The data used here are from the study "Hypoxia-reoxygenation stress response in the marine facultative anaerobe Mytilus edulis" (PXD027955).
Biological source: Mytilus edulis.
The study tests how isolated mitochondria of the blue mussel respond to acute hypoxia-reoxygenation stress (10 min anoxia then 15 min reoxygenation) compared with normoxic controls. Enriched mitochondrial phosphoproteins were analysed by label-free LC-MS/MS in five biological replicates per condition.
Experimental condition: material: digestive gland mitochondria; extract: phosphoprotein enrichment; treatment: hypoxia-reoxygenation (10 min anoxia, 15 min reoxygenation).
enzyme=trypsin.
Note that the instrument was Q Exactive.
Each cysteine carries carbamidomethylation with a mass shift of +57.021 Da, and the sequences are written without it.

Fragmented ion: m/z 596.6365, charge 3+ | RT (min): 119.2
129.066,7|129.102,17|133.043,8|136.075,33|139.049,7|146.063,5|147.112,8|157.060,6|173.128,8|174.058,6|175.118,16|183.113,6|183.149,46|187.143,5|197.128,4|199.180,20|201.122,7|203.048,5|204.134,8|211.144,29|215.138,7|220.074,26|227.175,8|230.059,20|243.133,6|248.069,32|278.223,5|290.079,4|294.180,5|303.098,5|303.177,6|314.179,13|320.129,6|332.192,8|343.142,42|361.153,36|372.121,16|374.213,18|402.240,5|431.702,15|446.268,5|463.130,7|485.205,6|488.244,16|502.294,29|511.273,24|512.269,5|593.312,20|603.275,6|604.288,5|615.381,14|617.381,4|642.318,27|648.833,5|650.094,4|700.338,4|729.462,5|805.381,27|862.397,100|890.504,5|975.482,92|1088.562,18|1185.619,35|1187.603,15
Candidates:
- CSLLEPILGYMHAQR (99%)
Elemental formula: C78H126N22O22S2
Calculated monoisotopic mass: 1786.8858 Da
Precursor error: +1.0 ppm
Bond coverage: 12 of 14
Source protein: APPL1 (MEDL_13480, A0A8S3QWJ6)
Position in protein: 194-208
Protein's organism: Mytilus edulis
Observed mass: 1786.888 Da
Stretches of unproven order: C1-S2, L4-E5
Fragment assignments: 862.397 is y7 | 975.482 is y8 | 183.149 is PI-CO internal | 343.142 is b3-H2O | 361.153 is b3 | 1185.619 is y10 | 136.075 is imm Y | 248.069 is b2 | 211.144 is PI internal | 805.381 is y6 | 642.318 is y5 | 220.074 is a2 | 511.273 is y4 | 593.312 is y10²⁺ | 230.059 is b2-H2O | 199.180 is LL-CO internal | 1088.562 is y9 | 374.213 is y3 | 175.118 is y1 | 488.244 is y8²⁺ | 431.702 is y7²⁺ | 133.043 is a1 | 227.175 is LL internal | 173.128 is SL-CO internal | 201.122 is SL internal | 215.138 is LE-CO internal | 303.177 is y2 | 183.113 is SL-H2O internal | 243.133 is LE internal | 603.275 is b5 | 648.833 is y11-H2O²⁺ | 700.338 is b6